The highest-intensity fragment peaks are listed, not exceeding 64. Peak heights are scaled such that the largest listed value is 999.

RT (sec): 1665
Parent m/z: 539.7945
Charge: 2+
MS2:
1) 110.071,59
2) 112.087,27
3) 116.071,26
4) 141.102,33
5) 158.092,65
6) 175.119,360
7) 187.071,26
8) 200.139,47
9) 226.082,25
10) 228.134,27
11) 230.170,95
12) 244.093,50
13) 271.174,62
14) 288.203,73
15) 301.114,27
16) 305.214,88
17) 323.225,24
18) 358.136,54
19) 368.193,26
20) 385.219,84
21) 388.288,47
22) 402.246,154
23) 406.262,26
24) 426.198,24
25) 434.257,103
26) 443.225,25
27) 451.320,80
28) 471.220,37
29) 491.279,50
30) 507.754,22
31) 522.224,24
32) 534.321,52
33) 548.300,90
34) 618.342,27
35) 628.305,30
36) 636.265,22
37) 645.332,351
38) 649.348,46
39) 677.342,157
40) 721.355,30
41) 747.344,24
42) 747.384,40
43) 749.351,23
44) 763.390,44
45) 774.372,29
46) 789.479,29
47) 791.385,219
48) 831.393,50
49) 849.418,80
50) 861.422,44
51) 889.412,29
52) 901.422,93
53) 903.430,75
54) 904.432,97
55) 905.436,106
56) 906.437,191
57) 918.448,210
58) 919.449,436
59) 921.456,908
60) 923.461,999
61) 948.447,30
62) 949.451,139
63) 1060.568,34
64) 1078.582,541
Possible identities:
1. (tmtpro)-EGGENIR	99%
Modified residues: a TMTpro tag on the N-terminus
Theoretical neutral mass: 1077.5739 Da
Mass error: +0.5 ppm
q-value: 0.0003
Species: Mus musculus
Observed mass: 1077.574 Da
Order not fixed by the main ion series: none
Fragment matches:
175.119 → y_1 +R
288.203 → y_2 +I
402.246 → y_3 +N
645.332 → y_6 +GGE
434.257 → b_1 +(tmtpro)-E
491.279 → b_2 +G
548.300 → b_3 +G
677.342 → b_4 +E
791.385 → b_5 +N
158.092 → y_1-NH3
271.174 → y_2-NH3
385.219 → y_3-NH3
628.305 → y_6-NH3
406.262 → a_1
649.348 → a_4
763.390 → a_5
1078.582 → parent
226.082 → internal GGE-H2O
244.093 → internal GGE
301.114 → internal GEN
358.136 → internal GGEN
112.087 → imm R-NH3
305.214 → tag ion

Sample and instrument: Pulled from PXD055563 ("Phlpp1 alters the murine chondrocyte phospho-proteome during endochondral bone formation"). Sampled organism(s): Mus musculus. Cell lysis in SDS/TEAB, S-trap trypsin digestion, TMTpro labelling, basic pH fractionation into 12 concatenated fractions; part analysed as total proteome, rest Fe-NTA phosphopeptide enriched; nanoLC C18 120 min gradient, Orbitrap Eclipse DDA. Sample conditions: material: chondrocytes; extract: total protein (unenriched); fraction: 07. Proteolysis: trypsin.